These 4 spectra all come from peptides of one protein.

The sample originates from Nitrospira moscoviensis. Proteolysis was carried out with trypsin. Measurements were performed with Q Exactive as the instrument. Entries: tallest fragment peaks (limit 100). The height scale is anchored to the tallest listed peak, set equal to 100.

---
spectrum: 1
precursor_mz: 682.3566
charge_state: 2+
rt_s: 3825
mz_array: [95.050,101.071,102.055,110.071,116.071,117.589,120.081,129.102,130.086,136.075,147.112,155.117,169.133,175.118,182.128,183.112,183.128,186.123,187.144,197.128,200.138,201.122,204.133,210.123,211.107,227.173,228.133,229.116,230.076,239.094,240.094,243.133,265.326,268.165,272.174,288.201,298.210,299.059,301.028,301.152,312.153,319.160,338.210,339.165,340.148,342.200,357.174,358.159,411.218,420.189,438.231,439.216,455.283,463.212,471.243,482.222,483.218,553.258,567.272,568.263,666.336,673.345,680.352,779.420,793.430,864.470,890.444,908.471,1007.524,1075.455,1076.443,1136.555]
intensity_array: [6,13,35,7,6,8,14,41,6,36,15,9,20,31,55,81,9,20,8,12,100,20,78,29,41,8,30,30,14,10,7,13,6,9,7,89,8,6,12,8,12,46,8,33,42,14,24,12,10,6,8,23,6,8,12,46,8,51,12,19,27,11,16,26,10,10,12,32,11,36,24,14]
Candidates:
- QVEVELLAYDGK - 0.99
Annotation:
  200.14 a2+
  204.13 y2+
  553.26 y5+
  482.22 y4+
  319.16 y3+
  340.15 b3-NH3+
  211.11 b2-NH3+
  129.10 y1-H2O+
  136.08 imm. Y
  102.06 imm. E
  339.17 b3-H2O+
  908.47 y8+
  229.12 int. VE
  228.13 b2+
  210.12 b2-H2O+
  666.34 y6+
  779.42 y7+
  357.17 b3+
  439.22 b4-NH3+
  201.12 int. VE-CO
  186.12 y2-H2O+
  568.26 b5-NH3+
  680.35 b6-H2O+
  147.11 y1+
  342.20 int. VEL
  101.07 a1+
  243.13 int. EL
  358.16 int. EVE
  471.24 int. EVEL
  567.27 b5-H2O+
  1007.52 y9+
  673.35 precursor-H2O++
  864.47 b8-H2O+
  438.23 b4-H2O+
  298.21 int. LLA
  301.15 y3-H2O+
  227.17 int. LL
  455.28 int. VELL
  130.09 y1-NH3+

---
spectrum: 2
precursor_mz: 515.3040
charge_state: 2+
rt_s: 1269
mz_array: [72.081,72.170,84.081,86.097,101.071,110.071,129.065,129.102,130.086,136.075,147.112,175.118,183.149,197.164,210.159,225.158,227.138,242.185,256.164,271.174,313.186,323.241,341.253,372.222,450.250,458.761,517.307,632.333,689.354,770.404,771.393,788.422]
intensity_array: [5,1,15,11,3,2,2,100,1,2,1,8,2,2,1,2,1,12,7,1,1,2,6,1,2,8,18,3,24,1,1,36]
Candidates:
- LKVGDGATIR - 0.99
Annotation:
  788.42 y8+
  689.35 y7+
  517.31 y5+
  84.08 imm. K-NH3
  242.19 b2+
  86.10 imm. L/I
  458.76 y9++
  175.12 y1+
  341.25 b3+
  72.08 imm. V
  101.07 int. GA-CO
  632.33 y6+
  323.24 b3-H2O+
  225.16 b2-NH3+
  129.07 int. GA
  450.25 y9-NH3++
  271.17 y2-NH3+
  372.22 y3-NH3+
  770.40 y8-H2O+
  771.39 y8-NH3+

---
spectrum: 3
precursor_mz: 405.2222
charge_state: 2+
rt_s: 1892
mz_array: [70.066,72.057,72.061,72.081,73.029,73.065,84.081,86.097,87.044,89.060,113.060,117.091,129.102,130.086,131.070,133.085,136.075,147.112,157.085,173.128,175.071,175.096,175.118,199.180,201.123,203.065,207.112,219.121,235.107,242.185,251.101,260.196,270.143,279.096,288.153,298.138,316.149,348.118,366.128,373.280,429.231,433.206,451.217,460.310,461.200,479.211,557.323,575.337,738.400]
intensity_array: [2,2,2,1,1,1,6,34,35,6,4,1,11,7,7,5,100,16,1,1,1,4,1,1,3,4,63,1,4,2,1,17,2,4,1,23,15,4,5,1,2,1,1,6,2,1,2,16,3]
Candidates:
- AYDSLIK - 0.99
Annotation:
  136.08 imm. Y
  207.11 a2+
  86.10 imm. L/I
  298.14 int. DSL-H2O
  260.20 y2+
  147.11 y1+
  575.34 y5+
  316.15 int. DSL
  129.10 y1-H2O+
  130.09 y1-NH3+
  460.31 y4+
  84.08 imm. K-NH3
  366.13 int. YDS
  235.11 b2+
  279.10 int. YD
  348.12 int. YDS-H2O
  203.07 int. DS
  201.12 int. SL
  738.40 y6+
  242.19 y2-H2O+
  429.23 int. DSLI
  557.32 y5-H2O+
  173.13 int. SL-CO
  373.28 y3+
  479.21 int. YDSL
  175.07 int. DS-CO
  251.10 int. YD-CO

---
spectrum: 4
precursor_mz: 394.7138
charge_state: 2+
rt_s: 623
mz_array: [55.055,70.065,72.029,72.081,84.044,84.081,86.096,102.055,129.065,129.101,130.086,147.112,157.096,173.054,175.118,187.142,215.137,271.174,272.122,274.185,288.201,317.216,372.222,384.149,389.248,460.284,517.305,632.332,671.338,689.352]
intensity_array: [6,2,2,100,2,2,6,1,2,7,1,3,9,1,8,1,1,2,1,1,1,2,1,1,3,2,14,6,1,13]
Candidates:
- VGDGATIR - 0.99
Annotation:
  72.08 imm. V
  517.31 y5+
  689.35 y7+
  157.10 b2+
  175.12 y1+
  129.10 a2+
  632.33 y6+
  86.10 imm. L/I
  389.25 y3+
  129.07 int. GA
  271.17 y2-NH3+
  460.28 y4+
  187.14 int. TI-CO
  215.14 int. TI
  288.20 y2+
  272.12 b3+
  173.05 int. GD
  671.34 y7-H2O+
  372.22 y3-NH3+

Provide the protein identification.
HEAT repeat domain-containing protein (NITMOv2_4495, A0A0K2GJ17).

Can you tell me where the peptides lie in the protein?
QVEVELLAYDGK (39-50), LKVGDGATIR (67-76), VGDGATIR (69-76), AYDSLIK (150-156).

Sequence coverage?
Sequence coverage is 12% (29 of 235 residues).